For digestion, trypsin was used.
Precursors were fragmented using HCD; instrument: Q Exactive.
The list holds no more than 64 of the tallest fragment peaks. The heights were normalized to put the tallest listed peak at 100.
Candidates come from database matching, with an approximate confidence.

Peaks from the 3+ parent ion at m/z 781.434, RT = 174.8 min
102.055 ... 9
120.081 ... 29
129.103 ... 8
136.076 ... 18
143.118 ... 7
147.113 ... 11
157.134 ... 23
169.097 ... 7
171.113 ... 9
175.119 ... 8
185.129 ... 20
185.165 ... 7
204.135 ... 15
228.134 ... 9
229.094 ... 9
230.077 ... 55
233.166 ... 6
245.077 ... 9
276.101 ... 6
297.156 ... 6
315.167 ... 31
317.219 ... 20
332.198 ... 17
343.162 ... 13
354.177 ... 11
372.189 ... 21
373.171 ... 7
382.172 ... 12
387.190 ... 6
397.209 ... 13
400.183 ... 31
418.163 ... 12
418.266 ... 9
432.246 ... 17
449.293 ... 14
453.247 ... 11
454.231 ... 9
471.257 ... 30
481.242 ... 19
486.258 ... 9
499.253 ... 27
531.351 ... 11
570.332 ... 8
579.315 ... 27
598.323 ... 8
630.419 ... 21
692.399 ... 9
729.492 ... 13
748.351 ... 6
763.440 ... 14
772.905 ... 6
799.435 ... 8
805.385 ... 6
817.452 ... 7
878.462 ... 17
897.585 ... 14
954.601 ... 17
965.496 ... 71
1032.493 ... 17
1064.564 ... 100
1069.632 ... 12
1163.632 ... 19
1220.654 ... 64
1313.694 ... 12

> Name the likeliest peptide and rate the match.
1. AIFIGDTVLVDEDGPAVVLTAVK [99%]

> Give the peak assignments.
y1 (147.113), y3 (317.219), y4 (418.266), y5 (531.351), y6 (630.419), y7 (729.492), y9 (897.585), y9++ (449.293), y10 (954.601), y11 (1069.632), y13 (1313.694), b2 (185.129), b3 (332.198), b8 (817.452), y1-H2O (129.103), b8-H2O (799.435), a2 (157.134), GDTV internal (373.171), IGDT internal (387.190), immonium E (102.055), immonium F (120.081)